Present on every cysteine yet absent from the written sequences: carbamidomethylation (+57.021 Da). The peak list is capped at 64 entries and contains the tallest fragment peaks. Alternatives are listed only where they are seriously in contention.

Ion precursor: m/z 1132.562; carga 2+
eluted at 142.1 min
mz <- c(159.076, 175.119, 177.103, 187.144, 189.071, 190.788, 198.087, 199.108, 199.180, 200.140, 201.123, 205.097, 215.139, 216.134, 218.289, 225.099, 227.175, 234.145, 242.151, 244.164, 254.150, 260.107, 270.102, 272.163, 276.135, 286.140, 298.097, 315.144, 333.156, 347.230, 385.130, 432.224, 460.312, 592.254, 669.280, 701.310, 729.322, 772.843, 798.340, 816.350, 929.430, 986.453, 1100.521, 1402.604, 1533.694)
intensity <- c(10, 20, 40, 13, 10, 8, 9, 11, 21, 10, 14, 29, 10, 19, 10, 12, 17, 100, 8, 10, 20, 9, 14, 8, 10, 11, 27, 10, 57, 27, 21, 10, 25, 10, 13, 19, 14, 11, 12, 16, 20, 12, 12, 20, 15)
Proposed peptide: GFQVCHSLGGGTGSGMGTLLISK (prob. 99%)
Modifications: only the fixed ones
Theoretical neutral mass: 2263.1089 Da
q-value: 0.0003
Source protein: Tubulin beta-1/beta-2 chain (TUBB1, P04690)
Residues: 132-154
Species: Chlamydomonas reinhardtii
Precursor neutral mass: 2263.109 Da
Peak annotations: y2 234.15; b3 333.16; a2 177.10; b2 205.10; int CH 298.10; y3 347.23; y4 460.31; int CHS 385.13; int LL-CO 199.18; int GTL-H2O 254.15; b8 929.43; b15 1402.60; y2-H2O 216.13; int LL 227.18; b7 816.35; int CH-CO 270.10; int SL 201.12; int TL-CO 187.14; b9 986.45; b7-H2O 798.34; int HS 225.10; b3-H2O 315.14; int GM 189.07; int TL 215.14; int FQ 276.14; b4 432.22; int GT 159.08; b5 592.25; int VC 260.11; int GTL 272.16

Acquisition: Species of origin: Chlamydomonas reinhardtii. The peptides result from digestion with trypsin. Setup: Q Exactive HF, HCD.